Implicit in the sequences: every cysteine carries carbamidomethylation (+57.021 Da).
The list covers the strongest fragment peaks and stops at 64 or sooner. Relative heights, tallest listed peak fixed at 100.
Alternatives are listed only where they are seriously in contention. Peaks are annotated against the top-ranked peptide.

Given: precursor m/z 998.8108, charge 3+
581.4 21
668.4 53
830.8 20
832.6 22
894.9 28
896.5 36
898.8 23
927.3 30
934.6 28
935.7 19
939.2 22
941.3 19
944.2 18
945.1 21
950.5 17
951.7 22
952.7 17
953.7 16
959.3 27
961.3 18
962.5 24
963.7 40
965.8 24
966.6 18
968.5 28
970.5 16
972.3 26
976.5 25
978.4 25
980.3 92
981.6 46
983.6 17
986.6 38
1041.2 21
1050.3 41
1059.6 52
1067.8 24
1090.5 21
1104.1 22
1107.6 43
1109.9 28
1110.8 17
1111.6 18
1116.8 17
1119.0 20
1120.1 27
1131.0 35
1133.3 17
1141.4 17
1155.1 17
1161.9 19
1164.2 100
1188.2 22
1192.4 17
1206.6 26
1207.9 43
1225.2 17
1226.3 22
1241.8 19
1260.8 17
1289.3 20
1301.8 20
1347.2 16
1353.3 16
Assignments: 581.4 y4 | 668.4 y5 +S | 896.5 y7 +DI | 1059.6 y8 +Y | 1206.6 y9 +F | 1192.4 y19(2+) | 1241.8 y20(2+) +V | 1301.8 b11 | 830.8 b15(2+) | 968.5 b17(2+) +EF | 1050.3 b18(2+) +Y | 1107.6 b19(2+) +D | 1164.2 b20(2+) +I | 1207.9 b21(2+) +S | 1289.3 b22(2+) +Y | 1353.3 b23(2+) +Q
Sequence: LDLGNVHYLYLTEGAEFYDISYQDR
Confidence: very high, 99%
Could also be: -
Mods: none
Calculated mass: 2993.4083 Da
Cleavages seen: 12 of 24
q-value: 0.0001
Precursor neutral mass: 2993.411 Da
Stretches of unproven order: L1-N5, H7-L11, T12-A15, D24-R25

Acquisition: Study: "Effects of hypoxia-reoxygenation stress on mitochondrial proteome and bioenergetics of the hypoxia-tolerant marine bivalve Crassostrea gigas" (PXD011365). Biological source: Magallana gigas. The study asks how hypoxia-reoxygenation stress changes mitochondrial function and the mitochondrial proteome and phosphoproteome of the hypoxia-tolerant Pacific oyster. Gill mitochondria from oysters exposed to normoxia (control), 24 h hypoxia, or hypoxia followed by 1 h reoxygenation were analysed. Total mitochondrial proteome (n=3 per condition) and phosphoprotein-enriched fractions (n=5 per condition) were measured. Sample details: material: gill mitochondria; extract: phosphoprotein-enriched mitochondrial proteins. The protease here was trypsin. MS2 resolution: low (0.5 m/z tolerance).